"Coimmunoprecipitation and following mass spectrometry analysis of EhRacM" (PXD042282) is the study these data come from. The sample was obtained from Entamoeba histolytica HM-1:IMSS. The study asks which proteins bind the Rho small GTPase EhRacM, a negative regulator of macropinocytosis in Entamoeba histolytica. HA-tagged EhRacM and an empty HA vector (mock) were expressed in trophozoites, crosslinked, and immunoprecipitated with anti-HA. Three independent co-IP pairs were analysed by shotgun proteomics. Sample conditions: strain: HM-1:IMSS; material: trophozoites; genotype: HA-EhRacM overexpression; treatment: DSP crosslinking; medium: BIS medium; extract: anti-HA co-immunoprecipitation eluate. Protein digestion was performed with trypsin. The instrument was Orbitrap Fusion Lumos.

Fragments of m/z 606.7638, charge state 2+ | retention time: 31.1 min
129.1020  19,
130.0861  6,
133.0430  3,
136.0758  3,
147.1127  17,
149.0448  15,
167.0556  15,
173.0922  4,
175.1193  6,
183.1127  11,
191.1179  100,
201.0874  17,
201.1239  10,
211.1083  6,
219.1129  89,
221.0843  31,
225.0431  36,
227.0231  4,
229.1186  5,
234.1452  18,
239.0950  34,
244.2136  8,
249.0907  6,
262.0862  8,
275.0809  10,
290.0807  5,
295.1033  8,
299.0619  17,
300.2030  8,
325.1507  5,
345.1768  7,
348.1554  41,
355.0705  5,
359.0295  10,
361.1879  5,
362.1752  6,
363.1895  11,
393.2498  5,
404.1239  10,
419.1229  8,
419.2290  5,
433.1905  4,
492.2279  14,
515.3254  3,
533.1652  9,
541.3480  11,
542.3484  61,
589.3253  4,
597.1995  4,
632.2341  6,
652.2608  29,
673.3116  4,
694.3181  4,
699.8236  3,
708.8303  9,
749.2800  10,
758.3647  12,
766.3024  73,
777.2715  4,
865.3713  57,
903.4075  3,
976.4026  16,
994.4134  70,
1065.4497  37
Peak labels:
147.1127	y1 +K
234.1452	y2 +S
363.1895	y3 +E
492.2279	y4 +E
652.2608	y5 +C[Carbamidomethyl]
766.3024	y6 +N
865.3713	y7 +V
433.1905	y7^2
994.4134	y8 +E
1065.4497	y9 +A
219.1129	b2 +FA
348.1554	b3 +E
129.1020	y1-H2O
130.0861	y1-NH3
345.1768	y3-H2O
749.2800	y6-NH3
976.4026	y8-H2O
191.1179	a2
173.0922	int AE-CO
201.0874	int AE
201.1239	int EV-CO
211.1083	int EV-H2O
229.1186	int EV
262.0862	int C[Carbamidomethyl]E-CO
275.0809	int NC[Carbamidomethyl]
290.0807	int C[Carbamidomethyl]E
404.1239	int NC[Carbamidomethyl]E
419.1229	int C[Carbamidomethyl]EE
533.1652	int NC[Carbamidomethyl]EE
133.0430	imm(C(cam))
Top hit: FAEVNC[Carbamidomethyl]EESK (high, 99%)
Calculated monoisotopic mass: 1211.5129 Da | Intensity explained: 66% | Bonds covered: 9 of 9 | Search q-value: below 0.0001 | From protein: protein disulfide-isomerase (EHI_110350, C4LU87) | Protein positions: 80-89 | Species: Entamoeba histolytica | Observed mass: 1211.513 Da | Residues the ladder does not order: none